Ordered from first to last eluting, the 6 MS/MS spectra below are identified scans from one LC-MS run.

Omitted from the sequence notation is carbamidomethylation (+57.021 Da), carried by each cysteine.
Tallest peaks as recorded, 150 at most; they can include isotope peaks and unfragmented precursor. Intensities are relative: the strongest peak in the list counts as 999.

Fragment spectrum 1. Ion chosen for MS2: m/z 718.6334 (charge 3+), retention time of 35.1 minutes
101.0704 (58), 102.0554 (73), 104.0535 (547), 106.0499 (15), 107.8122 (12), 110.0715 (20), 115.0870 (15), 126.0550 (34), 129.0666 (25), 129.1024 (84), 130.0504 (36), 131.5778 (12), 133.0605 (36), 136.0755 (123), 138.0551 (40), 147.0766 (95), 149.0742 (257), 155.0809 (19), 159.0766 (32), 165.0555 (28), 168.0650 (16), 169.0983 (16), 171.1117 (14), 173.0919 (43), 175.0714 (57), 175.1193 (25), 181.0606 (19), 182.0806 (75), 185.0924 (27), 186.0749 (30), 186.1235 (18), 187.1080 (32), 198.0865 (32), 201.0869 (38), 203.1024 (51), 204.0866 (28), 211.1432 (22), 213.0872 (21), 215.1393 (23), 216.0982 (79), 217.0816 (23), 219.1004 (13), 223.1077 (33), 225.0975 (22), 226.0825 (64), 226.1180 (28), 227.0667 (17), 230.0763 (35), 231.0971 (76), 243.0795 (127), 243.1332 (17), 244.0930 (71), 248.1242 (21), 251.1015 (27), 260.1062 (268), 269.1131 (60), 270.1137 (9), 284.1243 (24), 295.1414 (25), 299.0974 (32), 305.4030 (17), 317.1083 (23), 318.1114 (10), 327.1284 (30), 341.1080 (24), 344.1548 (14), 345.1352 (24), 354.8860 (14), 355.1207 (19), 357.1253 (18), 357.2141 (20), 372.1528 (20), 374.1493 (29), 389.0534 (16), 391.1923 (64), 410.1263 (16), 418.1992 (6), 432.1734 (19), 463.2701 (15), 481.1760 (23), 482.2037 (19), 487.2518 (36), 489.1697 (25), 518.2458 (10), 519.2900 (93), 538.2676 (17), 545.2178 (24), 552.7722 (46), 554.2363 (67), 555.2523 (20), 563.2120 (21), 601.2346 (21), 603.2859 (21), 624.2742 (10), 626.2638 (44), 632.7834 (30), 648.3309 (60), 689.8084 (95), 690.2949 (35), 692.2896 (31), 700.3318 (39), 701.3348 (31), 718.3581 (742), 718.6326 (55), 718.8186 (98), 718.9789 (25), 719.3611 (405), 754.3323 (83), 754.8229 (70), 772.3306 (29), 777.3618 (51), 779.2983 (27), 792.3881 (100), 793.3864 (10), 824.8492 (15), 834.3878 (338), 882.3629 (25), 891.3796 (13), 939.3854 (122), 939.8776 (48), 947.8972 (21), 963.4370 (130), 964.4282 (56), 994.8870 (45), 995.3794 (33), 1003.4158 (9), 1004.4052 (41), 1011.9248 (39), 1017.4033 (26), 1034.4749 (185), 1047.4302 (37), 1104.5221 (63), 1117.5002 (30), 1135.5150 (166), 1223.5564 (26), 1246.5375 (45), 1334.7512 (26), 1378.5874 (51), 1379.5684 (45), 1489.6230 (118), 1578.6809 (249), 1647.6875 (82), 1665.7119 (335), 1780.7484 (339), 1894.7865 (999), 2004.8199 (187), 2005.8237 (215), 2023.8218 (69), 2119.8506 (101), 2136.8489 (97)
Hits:
#1 MQNDSAENETAEGEEKRES: 99%
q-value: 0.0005
Matched peaks: immonium Q (101.0704) | immonium E (102.0554) | immonium M (104.0535) | y1 (106.0499) | TA-H2O internal (155.0809) | SA internal (159.0766) | TA internal (173.0919) | AE internal (201.0869) | ET-CO internal (203.1024) | ET-H2O internal (213.0872) | EN-CO internal (216.0982) | y2-H2O (217.0816) | EN-H2O internal (226.0825) | ND internal (230.0763) | ET internal (231.0971) | b2-NH3 (243.0795) | EN internal (244.0930) | b2 (260.1062) | NDS-H2O internal (299.0974) | NDS internal (317.1083) | NDS internal isotope (318.1114) | b3-NH3 (357.1253) | b3 (374.1493) | y3 (391.1923) | b4 (489.1697) | y4 (519.2900) | y11-NH3^2+ (624.2742) | y11^2+ (632.7834) | y5 (648.3309) | y12^2+ (689.8084) | precursor^3+ (718.6326) | y13^2+ (754.3323) | y6 (777.3618) | y15-NH3^2+ (824.8492) | y7 (834.3878) | b16^2+ (882.3629) | y17-NH3^2+ (939.3854) | y17^2+ (947.8972) | y8 (963.4370) | y18-NH3^2+ (1003.4158) | y18^2+ (1011.9248) | y9 (1034.4749) | y10-H2O (1117.5002) | y10 (1135.5150) | y11-H2O (1246.5375) | y12 (1378.5874) | y13-H2O (1489.6230) | y14 (1578.6809) | y15-H2O (1647.6875) | y15 (1665.7119) | y16 (1780.7484) | y17 (1894.7865) | y18-H2O (2004.8199) | y18-H2O isotope (2005.8237)

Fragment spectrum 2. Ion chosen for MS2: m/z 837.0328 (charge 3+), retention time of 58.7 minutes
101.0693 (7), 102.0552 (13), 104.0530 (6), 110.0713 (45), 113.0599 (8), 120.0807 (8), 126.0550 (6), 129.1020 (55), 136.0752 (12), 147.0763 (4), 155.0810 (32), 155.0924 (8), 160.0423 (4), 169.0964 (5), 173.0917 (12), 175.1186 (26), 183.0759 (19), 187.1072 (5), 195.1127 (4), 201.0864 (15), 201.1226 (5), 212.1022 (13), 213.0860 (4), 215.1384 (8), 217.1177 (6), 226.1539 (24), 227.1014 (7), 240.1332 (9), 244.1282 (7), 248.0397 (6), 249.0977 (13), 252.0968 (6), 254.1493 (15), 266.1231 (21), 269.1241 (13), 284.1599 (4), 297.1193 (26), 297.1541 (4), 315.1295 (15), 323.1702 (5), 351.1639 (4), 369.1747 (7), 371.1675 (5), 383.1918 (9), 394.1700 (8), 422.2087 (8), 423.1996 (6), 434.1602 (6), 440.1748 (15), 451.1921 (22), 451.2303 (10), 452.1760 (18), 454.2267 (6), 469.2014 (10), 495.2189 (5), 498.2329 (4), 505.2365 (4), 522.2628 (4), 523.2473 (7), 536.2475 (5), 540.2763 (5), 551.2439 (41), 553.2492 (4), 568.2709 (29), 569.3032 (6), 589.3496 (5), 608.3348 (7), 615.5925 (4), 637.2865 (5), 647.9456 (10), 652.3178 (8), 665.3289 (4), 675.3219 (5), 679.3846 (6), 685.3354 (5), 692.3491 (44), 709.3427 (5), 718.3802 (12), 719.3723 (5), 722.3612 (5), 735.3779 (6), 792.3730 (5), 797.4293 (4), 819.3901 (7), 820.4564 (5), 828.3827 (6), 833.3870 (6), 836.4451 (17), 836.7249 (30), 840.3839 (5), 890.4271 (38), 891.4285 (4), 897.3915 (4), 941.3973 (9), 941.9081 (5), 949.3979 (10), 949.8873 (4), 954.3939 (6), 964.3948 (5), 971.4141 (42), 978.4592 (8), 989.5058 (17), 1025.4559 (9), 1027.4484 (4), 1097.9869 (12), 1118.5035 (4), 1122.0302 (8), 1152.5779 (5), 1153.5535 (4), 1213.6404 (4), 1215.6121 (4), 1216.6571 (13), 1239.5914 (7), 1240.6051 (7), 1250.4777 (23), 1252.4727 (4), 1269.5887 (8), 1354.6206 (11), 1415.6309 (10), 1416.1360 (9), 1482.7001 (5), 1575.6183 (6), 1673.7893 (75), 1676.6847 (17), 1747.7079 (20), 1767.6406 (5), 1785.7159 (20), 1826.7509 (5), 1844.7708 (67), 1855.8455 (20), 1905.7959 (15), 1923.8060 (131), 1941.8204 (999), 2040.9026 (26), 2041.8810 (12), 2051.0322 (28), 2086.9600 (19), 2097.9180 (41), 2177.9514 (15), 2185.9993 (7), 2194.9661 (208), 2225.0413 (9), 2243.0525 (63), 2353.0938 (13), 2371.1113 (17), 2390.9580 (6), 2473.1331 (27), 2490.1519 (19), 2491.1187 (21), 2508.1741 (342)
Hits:
#1 EANPGVPPATMSGSMMGSDMRTER: 90%
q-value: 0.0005
Matched peaks: a1 (102.0552) | immonium M (104.0530) | PG internal (155.0810) | PA internal (169.0964) | a2 (173.0917) | y1 (175.1186) | b2-H2O (183.0759) | PP internal (195.1127) | b2 (201.0864) | NP internal (212.1022) | PGV internal (254.1493) | NPG internal (269.1241) | b3-H2O (297.1193) | b3 (315.1295) | b4-H2O (394.1700) | b5-H2O (451.1921) | b5-NH3 (452.1760) | b5 (469.2014) | PPATM internal (498.2329) | a6 (540.2763) | b6-NH3 (551.2439) | b6 (568.2709) | b7 (665.3289) | y5-NH3 (675.3219) | y5 (692.3491) | y18^2+ (971.4141) | y21^2+ (1097.9869) | y15 (1676.6847) | y16 (1747.7079) | y17-H2O (1826.7509) | y17 (1844.7708) | y18-H2O (1923.8060) | y18 (1941.8204) | y19 (2040.9026) | y20 (2097.9180) | y21-NH3 (2177.9514) | y21 (2194.9661)

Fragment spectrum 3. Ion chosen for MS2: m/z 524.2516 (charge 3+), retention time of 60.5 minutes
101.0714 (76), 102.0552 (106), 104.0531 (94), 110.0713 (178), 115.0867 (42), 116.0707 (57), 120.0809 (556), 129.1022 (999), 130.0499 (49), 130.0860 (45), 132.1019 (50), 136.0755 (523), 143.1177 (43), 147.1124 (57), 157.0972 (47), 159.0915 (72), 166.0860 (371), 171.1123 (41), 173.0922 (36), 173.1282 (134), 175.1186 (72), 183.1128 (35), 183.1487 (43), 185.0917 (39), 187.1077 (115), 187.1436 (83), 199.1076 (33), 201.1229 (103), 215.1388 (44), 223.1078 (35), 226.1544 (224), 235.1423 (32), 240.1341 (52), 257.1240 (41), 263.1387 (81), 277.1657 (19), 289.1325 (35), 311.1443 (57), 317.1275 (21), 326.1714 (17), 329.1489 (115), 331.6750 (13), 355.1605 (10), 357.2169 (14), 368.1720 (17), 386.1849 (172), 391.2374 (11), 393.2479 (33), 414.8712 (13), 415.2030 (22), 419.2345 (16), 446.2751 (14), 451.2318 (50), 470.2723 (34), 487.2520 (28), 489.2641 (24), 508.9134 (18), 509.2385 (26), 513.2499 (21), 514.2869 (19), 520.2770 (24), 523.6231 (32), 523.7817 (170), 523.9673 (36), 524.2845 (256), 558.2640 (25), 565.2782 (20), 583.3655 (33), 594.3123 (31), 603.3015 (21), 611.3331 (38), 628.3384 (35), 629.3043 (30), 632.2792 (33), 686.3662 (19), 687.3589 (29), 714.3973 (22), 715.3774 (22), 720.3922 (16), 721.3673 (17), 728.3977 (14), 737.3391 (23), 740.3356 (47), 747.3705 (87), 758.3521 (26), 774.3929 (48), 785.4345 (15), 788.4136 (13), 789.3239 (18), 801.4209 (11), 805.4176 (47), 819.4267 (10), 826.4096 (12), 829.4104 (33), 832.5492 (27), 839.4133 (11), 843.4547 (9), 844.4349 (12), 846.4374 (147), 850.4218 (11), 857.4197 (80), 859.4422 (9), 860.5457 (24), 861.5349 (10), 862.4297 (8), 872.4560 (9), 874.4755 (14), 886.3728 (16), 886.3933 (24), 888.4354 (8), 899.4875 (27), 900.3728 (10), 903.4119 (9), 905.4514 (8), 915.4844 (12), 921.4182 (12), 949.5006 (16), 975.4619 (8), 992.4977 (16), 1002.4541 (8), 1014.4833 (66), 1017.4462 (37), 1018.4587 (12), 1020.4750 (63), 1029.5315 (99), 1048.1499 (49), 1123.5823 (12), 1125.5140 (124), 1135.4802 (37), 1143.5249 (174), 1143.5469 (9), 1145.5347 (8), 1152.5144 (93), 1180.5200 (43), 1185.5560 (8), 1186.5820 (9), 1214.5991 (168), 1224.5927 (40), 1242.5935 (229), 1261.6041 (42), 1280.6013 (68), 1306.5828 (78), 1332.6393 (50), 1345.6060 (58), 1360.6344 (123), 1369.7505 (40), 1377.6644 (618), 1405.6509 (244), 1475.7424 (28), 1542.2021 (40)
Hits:
#1 PKCPKCDKEVYF: 99%
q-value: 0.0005
Matched peaks: immonium E (102.0552) | immonium F (120.0809) | immonium Y (136.0755) | y1 (166.0860) | b2 (226.1544) | y2 (329.1489) | b3-H2O (368.1720) | b3 (386.1849) | KEVY internal (520.2770) | b5 (611.3331) | PKCDK internal (629.3043) | y11^2+ (737.3391) | PKCDKE internal (758.3521) | b7 (886.3933) | b8 (1014.4833) | b9-H2O (1125.5140) | b9 (1143.5249) | y9 (1185.5560) | a10 (1214.5991) | b10-H2O (1224.5927) | b10 (1242.5935) | a11 (1377.6644) | b11 (1405.6509)

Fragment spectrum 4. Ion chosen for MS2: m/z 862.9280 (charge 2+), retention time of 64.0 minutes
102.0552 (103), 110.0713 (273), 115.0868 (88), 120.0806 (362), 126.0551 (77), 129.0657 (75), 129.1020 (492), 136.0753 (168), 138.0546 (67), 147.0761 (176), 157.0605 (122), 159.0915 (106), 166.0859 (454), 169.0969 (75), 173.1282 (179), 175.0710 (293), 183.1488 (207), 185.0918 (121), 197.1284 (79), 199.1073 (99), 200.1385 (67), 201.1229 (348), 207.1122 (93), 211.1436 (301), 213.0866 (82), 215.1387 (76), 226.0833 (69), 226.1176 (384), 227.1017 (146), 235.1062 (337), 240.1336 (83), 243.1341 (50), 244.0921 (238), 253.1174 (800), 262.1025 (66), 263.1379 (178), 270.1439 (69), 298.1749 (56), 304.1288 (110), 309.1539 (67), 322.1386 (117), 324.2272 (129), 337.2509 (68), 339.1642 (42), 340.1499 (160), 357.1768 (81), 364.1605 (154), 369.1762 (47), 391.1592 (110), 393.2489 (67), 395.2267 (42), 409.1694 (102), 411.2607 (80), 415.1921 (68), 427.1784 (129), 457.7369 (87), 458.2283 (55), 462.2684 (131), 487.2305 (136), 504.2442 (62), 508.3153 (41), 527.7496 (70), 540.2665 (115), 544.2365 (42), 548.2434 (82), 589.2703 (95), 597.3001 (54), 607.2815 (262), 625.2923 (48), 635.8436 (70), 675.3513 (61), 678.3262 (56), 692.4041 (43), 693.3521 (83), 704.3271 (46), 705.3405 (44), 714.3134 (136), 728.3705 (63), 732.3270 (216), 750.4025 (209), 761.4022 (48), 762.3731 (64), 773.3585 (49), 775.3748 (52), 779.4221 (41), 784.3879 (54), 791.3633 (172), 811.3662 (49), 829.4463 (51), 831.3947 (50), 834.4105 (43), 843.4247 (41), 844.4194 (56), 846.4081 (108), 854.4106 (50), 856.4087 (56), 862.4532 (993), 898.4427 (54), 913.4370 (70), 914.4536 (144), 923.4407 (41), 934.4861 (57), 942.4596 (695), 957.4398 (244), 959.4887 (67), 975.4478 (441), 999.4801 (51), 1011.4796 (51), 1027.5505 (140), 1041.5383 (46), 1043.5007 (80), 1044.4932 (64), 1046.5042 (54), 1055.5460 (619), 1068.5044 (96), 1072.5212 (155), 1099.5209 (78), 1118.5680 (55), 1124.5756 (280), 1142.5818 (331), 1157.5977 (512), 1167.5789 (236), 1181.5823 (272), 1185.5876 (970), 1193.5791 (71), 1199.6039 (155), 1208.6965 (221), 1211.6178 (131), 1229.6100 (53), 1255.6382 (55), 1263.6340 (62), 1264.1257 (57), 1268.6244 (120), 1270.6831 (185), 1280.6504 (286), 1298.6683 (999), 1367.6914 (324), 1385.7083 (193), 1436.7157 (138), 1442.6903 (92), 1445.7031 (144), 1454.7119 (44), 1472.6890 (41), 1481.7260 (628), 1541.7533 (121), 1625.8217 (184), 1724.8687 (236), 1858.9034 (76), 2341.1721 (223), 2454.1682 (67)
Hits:
#1 GSVPEHPSPSPLLSSSF: 99%
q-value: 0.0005
Matched peaks: immonium E (102.0552) | immonium H (110.0713) | immonium F (120.0806) | SS-CO internal (147.0761) | SS-H2O internal (157.0605) | y1 (166.0859) | LS-CO internal (173.1282) | SS internal (175.0710) | PL-CO internal (183.1488) | PS internal (185.0918) | VP internal (197.1284) | PE-CO internal (199.1073) | LS internal (201.1229) | PL internal (211.1436) | b3-H2O (226.1176) | PE internal (227.1017) | y2-H2O (235.1062) | SSS-H2O internal (244.0921) | y2 (253.1174) | SSS internal (262.1025) | SPL internal (298.1749) | y3-H2O (322.1386) | PLL internal (324.2272) | y3 (340.1499) | PEH internal (364.1605) | PSPS internal (369.1762) | PSPL internal (395.2267) | y4-H2O (409.1694) | SPLL internal (411.2607) | y4 (427.1784) | PSPLL internal (508.3153) | b11-H2O^2+ (527.7496) | y5 (540.2665) | PEHPS internal (548.2434) | b6-H2O (589.2703) | b6 (607.2815) | b14^2+ (693.3521) | b7 (704.3271) | y7 (750.4025) | b8-H2O (773.3585) | b8 (791.3633) | y16^2+ (834.4105) | precursor-NH3^2+ (854.4106) | y9 (934.4861) | b10-H2O (957.4398) | b10 (975.4478) | y11 (1118.5680) | a12 (1157.5977) | b12-H2O (1167.5789) | b12 (1185.5876) | y12 (1255.6382) | a13 (1270.6831) | b13-H2O (1280.6504) | b13 (1298.6683) | b14-H2O (1367.6914) | b14 (1385.7083) | b15-H2O (1454.7119) | y14 (1481.7260) | b16-H2O (1541.7533)

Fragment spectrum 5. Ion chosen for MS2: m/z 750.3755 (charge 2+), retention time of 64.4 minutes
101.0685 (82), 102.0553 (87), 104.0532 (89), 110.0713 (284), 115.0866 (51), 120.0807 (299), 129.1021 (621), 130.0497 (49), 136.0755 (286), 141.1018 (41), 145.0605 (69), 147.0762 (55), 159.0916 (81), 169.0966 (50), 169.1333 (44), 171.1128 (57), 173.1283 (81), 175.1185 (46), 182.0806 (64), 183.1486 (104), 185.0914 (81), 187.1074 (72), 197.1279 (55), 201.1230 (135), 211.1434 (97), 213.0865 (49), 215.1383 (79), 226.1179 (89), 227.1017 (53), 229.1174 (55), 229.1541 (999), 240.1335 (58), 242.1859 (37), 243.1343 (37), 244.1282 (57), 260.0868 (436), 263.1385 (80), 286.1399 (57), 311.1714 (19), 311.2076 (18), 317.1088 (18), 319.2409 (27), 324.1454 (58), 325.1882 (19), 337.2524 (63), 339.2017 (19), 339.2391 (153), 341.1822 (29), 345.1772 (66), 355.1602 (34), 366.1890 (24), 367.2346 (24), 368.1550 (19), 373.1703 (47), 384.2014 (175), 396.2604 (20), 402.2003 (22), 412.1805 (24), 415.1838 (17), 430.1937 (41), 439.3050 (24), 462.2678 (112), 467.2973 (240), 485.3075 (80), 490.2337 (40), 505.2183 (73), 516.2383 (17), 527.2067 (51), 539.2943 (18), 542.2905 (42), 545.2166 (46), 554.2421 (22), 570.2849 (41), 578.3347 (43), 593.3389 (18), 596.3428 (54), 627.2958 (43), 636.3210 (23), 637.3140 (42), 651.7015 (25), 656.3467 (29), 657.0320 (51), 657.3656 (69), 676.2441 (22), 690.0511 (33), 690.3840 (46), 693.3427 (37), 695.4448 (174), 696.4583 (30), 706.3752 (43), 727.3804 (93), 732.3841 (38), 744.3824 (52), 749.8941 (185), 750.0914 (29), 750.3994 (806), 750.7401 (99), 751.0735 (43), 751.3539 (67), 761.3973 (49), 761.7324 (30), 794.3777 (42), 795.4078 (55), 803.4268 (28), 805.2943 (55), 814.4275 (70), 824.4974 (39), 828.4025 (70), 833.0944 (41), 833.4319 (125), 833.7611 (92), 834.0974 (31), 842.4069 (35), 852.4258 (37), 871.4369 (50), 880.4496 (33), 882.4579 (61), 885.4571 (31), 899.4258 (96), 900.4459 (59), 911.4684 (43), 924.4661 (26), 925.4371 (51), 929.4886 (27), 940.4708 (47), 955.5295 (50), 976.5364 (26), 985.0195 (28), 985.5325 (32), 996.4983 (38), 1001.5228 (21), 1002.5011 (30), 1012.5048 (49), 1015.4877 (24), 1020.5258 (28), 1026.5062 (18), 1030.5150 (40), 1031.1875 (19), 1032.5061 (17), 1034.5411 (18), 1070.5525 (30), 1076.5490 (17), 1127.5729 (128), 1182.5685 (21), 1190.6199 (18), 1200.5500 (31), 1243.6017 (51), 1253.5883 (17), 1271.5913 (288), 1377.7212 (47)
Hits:
#1 SGDLGDMEPLKGAPL: 99%
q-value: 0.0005
Matched peaks: immonium E (102.0553) | immonium M (104.0532) | b2 (145.0605) | y2-H2O (211.1434) | GAP internal (226.1179) | y2 (229.1541) | b3 (260.0868) | GDL internal (286.1399) | y4-H2O (339.2017) | PLK internal (339.2391) | a4 (345.1772) | b4-H2O (355.1602) | b4 (373.1703) | PLKG internal (396.2604) | a5 (402.2003) | b5-H2O (412.1805) | b5 (430.1937) | PLKGA internal (467.2973) | y5 (485.3075) | b6-H2O (527.2067) | b6 (545.2166) | b13-H2O^2+ (627.2958) | y7 (695.4448) | b8 (805.2943) | y9 (955.5295) | y10 (1070.5525) | y11 (1127.5729) | b12 (1200.5500) | a13 (1243.6017) | b13-H2O (1253.5883) | b13 (1271.5913)

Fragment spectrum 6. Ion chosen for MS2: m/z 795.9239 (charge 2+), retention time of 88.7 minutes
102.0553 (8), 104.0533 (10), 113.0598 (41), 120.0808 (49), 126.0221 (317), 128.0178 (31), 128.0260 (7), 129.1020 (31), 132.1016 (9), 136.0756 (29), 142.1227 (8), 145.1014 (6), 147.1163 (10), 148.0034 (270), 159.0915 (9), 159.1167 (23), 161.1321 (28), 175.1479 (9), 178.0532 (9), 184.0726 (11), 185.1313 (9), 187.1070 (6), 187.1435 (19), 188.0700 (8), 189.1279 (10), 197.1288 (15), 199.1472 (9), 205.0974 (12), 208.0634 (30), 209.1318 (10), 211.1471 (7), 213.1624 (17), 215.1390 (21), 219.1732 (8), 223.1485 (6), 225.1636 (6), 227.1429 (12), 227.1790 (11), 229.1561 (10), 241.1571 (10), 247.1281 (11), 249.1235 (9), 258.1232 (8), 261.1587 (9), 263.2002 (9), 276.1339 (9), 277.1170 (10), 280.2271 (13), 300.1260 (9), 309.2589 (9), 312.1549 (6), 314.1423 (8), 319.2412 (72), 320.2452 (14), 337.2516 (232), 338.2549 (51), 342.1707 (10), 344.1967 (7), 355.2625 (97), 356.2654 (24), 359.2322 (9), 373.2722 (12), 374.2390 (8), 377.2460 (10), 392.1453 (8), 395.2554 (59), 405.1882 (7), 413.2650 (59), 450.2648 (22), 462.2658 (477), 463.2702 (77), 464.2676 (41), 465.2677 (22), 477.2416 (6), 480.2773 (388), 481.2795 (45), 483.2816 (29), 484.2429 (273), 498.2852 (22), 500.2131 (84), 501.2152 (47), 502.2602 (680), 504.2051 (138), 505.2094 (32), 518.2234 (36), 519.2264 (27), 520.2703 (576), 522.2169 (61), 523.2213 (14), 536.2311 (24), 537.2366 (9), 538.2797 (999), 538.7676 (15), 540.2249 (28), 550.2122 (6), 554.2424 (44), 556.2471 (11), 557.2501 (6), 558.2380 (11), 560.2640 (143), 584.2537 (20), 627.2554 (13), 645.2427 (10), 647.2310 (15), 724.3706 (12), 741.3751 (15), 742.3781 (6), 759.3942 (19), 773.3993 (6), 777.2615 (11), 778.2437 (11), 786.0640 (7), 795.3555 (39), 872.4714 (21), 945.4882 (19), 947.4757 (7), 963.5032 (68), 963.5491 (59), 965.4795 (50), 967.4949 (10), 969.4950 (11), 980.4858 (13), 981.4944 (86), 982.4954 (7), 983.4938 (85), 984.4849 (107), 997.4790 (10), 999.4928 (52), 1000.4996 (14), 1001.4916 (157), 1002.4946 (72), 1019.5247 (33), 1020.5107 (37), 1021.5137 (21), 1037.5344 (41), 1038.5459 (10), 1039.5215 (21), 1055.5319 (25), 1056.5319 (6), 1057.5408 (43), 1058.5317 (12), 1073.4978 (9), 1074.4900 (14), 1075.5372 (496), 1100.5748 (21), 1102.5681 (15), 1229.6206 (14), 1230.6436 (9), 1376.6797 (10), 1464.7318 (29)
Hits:
#1 LTFEDLLNRLEDL: 90%
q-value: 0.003
Matched peaks: immonium F (120.0808) | y1 (132.1016) | a2 (187.1435) | b2-H2O (197.1288) | b2 (215.1390) | y2 (247.1281) | b3-H2O (344.1967) | y6-H2O (741.3751) | y6-H2O isotope (742.3781) | y6 (759.3942) | y7 (872.4714) | y9 (1100.5748) | b9 (1102.5681) | y10 (1229.6206) | y11 (1376.6797)

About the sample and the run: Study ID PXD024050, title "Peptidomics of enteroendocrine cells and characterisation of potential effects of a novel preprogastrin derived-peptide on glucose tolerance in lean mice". Origin (species): Mus musculus. No digest: the peptides were measured without adding a protease. The instrument used was Q Exactive.